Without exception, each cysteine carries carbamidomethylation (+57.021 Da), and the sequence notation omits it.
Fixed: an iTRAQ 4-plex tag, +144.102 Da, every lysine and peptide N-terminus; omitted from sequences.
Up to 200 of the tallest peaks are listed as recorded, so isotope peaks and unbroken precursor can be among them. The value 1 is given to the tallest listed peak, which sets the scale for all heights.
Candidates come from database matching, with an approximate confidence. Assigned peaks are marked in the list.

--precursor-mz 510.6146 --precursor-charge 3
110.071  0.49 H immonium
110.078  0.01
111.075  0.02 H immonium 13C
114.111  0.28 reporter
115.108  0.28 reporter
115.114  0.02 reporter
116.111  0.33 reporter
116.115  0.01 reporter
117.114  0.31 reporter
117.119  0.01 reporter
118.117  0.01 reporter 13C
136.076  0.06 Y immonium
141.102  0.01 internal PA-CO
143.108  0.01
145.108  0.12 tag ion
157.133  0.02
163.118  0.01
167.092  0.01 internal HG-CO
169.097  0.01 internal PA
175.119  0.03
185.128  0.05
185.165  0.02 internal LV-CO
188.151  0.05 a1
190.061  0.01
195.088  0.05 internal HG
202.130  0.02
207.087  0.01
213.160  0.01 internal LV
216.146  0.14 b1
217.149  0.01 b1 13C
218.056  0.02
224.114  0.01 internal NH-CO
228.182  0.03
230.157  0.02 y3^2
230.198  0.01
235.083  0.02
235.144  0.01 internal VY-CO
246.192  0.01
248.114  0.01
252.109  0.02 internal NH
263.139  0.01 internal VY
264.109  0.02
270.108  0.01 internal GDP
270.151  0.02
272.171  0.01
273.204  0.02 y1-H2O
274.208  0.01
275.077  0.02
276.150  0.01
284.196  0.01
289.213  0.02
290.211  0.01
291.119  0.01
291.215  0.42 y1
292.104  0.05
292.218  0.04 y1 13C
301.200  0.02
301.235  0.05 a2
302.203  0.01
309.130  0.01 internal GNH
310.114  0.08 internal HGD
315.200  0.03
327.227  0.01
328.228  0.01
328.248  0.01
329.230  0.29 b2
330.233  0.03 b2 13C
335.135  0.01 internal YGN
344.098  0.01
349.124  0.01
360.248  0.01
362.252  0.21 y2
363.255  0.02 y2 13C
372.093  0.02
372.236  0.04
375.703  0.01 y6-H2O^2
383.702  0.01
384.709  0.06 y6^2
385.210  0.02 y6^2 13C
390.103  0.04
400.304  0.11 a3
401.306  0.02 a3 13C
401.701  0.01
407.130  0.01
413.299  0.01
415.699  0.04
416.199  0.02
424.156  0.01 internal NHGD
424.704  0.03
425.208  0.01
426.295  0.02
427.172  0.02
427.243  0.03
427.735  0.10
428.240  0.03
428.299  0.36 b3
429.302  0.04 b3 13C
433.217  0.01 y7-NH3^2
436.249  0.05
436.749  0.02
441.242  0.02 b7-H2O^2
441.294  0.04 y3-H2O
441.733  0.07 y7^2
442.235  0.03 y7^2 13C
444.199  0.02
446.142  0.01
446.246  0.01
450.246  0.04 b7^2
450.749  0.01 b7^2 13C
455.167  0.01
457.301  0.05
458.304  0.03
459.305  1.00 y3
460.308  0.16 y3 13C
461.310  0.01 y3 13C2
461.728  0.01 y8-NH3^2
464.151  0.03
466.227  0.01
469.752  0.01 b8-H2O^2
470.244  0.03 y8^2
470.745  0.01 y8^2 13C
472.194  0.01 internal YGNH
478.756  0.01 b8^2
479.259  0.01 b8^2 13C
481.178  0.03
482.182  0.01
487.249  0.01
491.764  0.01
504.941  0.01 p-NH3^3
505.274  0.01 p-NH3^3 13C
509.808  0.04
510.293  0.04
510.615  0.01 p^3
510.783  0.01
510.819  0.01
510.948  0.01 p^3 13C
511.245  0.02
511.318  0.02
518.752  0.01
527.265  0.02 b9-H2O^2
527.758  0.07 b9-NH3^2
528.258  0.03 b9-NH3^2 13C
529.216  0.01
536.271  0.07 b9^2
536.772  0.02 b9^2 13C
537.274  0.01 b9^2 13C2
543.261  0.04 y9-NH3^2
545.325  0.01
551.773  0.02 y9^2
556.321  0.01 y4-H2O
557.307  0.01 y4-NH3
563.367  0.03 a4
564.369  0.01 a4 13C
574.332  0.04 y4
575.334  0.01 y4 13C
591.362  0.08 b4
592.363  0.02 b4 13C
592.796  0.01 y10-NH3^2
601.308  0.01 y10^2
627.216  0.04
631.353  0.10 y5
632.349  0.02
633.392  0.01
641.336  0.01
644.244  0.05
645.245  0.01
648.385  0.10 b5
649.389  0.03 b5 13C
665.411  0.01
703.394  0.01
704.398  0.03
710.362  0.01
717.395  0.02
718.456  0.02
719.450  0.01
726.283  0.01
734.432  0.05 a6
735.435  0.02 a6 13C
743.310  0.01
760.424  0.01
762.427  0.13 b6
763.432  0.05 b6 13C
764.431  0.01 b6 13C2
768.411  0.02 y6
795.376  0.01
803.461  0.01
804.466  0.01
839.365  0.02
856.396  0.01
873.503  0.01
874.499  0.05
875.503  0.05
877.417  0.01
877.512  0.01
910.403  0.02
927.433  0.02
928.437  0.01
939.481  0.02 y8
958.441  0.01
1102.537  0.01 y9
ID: ALVYGNHGDPAK (firm)
Modified residues: only the fixed ones | Share of listed intensity explained: 77% | Backbone bonds with an ion: 11 of 11 | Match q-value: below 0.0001 | Organism: Mus musculus | Observed mass: 1528.822 Da | Order taken from the database: none

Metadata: Material from Mus musculus was analysed. Sample conditions: material: sperm; itraq mix: Cmtm4 knockout and wild type. The peptides result from digestion with trypsin. The instrument was Q Exactive.